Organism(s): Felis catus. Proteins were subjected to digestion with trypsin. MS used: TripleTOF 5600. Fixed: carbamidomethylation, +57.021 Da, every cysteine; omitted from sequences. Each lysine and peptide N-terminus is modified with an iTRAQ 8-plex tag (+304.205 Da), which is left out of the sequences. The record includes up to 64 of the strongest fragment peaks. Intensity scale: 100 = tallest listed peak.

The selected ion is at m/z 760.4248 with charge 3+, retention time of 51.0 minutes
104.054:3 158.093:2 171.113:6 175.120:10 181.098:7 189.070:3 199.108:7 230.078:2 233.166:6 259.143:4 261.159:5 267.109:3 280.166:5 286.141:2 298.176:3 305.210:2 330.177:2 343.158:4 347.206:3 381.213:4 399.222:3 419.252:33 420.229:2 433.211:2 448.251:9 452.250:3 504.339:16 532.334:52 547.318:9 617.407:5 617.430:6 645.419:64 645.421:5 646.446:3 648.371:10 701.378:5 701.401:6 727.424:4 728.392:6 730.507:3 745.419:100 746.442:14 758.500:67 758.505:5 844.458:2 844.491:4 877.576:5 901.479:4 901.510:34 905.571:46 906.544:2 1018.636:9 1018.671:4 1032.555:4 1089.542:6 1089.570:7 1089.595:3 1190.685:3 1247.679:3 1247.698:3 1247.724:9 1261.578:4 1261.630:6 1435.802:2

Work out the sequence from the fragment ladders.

Given a precursor m/z of 760.4248 and a charge of 3+, the neutral mass equals 2278.253 Da.

Stepping through the y ions from the C-terminus, beginning from water plus a proton (19.018):
y1 175.120: +156.102 = R
y3 347.206: +172.086 = possibly A + T (order not shown)
y4 448.251: +101.045 = T
y5 547.318: +99.067 = V
y6 648.371: +101.053 = T
y7 745.419: +97.048 = P
y8 844.491: +99.072 = V
y9 901.510: +57.019 = G
y10 1032.555: +131.045 = M
y11 1089.570: +57.015 = G
y13 1261.630: +172.060 = possibly D + G (order not shown)
From the last y ion to the intact peptide (MH+): 1017.63 = a gap, not read here

b series, read from the N-terminus, beginning at a proton (1.007):
b1 419.252: +418.245 = N with the terminal +304.21
b2 532.334: +113.082 = L/I
b3 645.421: +113.087 = L/I
b4 758.505: +113.084 = L/I
b5 905.571: +147.066 = F
b6 1018.671: +113.100 = L/I
b 1247.724: +229.053 = possibly D + N (order not shown)
b 1435.802: +188.078 = possibly G + M, or S + T (order not shown)

Reading, N- to C-terminus: NLLLFL<172.060>GMGVPTVT<172.086>R (unresolved stretches are given as masses). I and L are not distinguished.

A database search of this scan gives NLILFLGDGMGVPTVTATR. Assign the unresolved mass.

172.060 = GD (calculated 172.048)
172.086 = AT (calculated 172.085)
Its calculated mass is 2278.266 Da, and the precursor gives 2278.253.

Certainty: 0.99
Peaks accounted for: 175.120 is y1, 347.206 is y3, 448.251 is y4, 547.318 is y5, 648.371 is y6, 745.419 is y7, 844.491 is y8, 901.510 is y9, 1032.555 is y10, 1089.570 is y11, 1261.630 is y13, 419.252 is b1, 532.334 is b2, 645.421 is b3, 758.505 is b4, 905.571 is b5, 1018.671 is b6, 1247.724 is b9, 1435.802 is b11, 158.093 is y1-NH3, 259.143 is y2-NH3, 330.177 is y3-NH3, 727.424 is y7-H2O, 728.392 is y7-NH3, 504.339 is a2, 617.430 is a3, 877.576 is a5, 171.113 is internal LG, 181.098 is internal PT-H2O, 189.070 is internal GM, 199.108 is internal PT, 230.078 is internal GDG, 233.166 is internal LF-CO, 261.159 is internal LF, 280.166 is internal VPT-H2O, 286.141 is internal LGD, 298.176 is internal VPT, 399.222 is internal PTVT, 433.211 is internal FLGD, 104.054 is M immonium, 305.210 is whole tag